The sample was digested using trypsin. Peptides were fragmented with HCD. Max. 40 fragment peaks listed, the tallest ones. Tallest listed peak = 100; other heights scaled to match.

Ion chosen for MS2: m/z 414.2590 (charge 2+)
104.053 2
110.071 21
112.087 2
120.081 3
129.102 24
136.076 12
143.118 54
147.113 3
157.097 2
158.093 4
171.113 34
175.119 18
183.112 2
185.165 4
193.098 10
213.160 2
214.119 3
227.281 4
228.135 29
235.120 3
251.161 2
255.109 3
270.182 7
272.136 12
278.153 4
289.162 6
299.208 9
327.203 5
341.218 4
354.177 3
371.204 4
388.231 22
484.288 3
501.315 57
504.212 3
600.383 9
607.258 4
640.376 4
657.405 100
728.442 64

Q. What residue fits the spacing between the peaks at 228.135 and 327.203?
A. It works out to 99.068, which fits valine (V) (residue mass 99.068).

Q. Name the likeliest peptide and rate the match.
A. VAGVIVNR
Conf.: secure

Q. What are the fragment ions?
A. 175.119 y1, 289.162 y2, 388.231 y3, 501.315 y4, 251.161 y4^2, 600.383 y5, 657.405 y6, 728.442 y7, 171.113 b2, 228.135 b3, 327.203 b4, 158.093 y1-NH3, 272.136 y2-NH3, 371.204 y3-NH3, 484.288 y4-NH3, 640.376 y6-NH3, 143.118 a2, 299.208 a4, 129.102 GV-CO internal, 157.097 GV internal, 185.165 VI-CO internal, 213.160 VI internal, 214.119 VN internal, 270.182 GVI internal, 341.218 AGVI internal, 112.087 immonium R-NH3

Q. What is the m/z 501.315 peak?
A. The ion observed at m/z 501.315 is y4. It represents the last 4 residues (IVNR), charge 1+.